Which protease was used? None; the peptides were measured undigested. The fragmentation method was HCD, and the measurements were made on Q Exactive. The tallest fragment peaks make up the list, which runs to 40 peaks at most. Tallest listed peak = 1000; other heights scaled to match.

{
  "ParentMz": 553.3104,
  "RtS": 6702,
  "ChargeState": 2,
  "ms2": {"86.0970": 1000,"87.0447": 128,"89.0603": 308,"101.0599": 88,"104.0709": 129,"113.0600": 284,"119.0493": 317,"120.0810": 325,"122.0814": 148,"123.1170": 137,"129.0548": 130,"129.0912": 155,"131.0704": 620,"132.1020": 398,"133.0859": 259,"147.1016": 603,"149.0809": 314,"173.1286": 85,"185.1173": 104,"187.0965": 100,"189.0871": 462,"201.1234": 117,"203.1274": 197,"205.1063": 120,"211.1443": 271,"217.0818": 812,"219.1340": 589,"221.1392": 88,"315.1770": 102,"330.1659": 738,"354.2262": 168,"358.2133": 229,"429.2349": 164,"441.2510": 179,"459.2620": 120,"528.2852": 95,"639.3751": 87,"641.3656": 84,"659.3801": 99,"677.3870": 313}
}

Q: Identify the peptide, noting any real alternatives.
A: SEIVPLFTSL 99%

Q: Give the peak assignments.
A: 86.0970 L/I immonium, 120.0810 F immonium, 132.1020 y1, 189.0871 a2, 201.1234 y2-H2O, 211.1443 PL internal, 217.0818 b2, 219.1340 y2, 330.1659 b3, 358.2133 PLF internal, 429.2349 b4, 459.2620 PLFT internal, 639.3751 b6, 659.3801 y6-H2O, 677.3870 y6

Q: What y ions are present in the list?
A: y1, y2 and y6.

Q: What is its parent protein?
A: Serine/threonine-protein phosphatase 2A 65 kDa regulatory subunit A beta isoform (PPP2R1B, P30154), residues 215 to 224.

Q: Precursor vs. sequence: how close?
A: We calculate m/z 553.3106, so the error is -0.4 ppm.